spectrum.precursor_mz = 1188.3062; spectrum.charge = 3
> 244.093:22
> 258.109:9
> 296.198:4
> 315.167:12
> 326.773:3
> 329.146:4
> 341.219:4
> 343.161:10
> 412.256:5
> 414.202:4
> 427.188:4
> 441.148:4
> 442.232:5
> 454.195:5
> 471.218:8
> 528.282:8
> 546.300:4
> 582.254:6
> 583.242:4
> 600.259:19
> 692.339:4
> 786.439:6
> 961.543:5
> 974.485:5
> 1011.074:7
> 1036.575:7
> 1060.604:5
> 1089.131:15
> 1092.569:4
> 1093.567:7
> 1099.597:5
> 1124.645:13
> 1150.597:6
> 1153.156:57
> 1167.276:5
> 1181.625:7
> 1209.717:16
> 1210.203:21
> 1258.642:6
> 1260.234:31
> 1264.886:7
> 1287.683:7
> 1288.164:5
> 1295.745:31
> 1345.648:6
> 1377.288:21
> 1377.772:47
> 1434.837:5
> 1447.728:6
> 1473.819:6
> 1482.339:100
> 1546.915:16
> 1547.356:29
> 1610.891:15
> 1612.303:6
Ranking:
1) DAGVQEPIYATIGAGVVNTIFTVVSLFLVERAGR, probability 90%
Modifications: none; Monoisotopic mass: 3561.9195 Da; Precursor mass error: -6.4 ppm; Backbone bonds with an ion: 14 of 33; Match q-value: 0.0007; Protein match: Solute carrier family 2, facilitated glucose transporter member 3 (Slc2a3, P32037); Neutral mass: 3561.897 Da; Residues the ladder does not order: D1-G3, P7-I8, N18-R34
Marked peaks:
> 244.093:22 b3
> 258.109:9 QE internal
> 296.198:4 ?
> 315.167:12 a4
> 326.773:3 ?
> 329.146:4 ?
> 341.219:4 ?
> 343.161:10 b4
> 412.256:5 ?
> 414.202:4 GVQE internal
> 427.188:4 ?
> 441.148:4 ?
> 442.232:5 ?
> 454.195:5 b5-NH3
> 471.218:8 b5
> 528.282:8 ?
> 546.300:4 ?
> 582.254:6 b6-H2O
> 583.242:4 b6-NH3
> 600.259:19 b6
> 692.339:4 ?
> 786.439:6 ?
> 961.543:5 y17(2+)
> 974.485:5 ?
> 1011.074:7 y18(2+)
> 1036.575:7 ?
> 1060.604:5 y19(2+)
> 1089.131:15 y20(2+)
> 1092.569:4 ?
> 1093.567:7 ?
> 1099.597:5 ?
> 1124.645:13 y21(2+)
> 1150.597:6 ?
> 1153.156:57 y22(2+)
> 1167.276:5 ?
> 1181.625:7 ?
> 1209.717:16 y23(2+)
> 1210.203:21 ?
> 1258.642:6 b12
> 1260.234:31 y24(2+)
> 1264.886:7 ?
> 1287.683:7 ?
> 1288.164:5 ?
> 1295.745:31 y25(2+)
> 1345.648:6 ?
> 1377.288:21 y26(2+)
> 1377.772:47 ?
> 1434.837:5 ?
> 1447.728:6 ?
> 1473.819:6 y28-NH3(2+)
> 1482.339:100 y28(2+)
> 1546.915:16 ?
> 1547.356:29 ?
> 1610.891:15 y30(2+)
> 1612.303:6 ?

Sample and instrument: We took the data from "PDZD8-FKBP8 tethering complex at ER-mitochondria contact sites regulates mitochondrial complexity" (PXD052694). In terms of species, the sample is from Mus musculus. Proximity labeling with TurboID knocked into the endogenous Pdzd8 locus of mouse Neuro2a cells was used to identify proteins near PDZD8 at ER-mitochondria contact sites. Cells were labeled with biotin and biotinylated peptides were enriched and identified by LC-MS/MS. Experimental condition: strain: Neuro2a; material: cells; genotype: Pdzd8-V5-TurboID knock-in; treatment: biotin; dose: 50 µM; time: 30 min; medium: DMEM complete; extract: streptavidin-enriched biotinylated peptides. Enzyme used for proteolysis: trypsin. Which instrument? Q Exactive.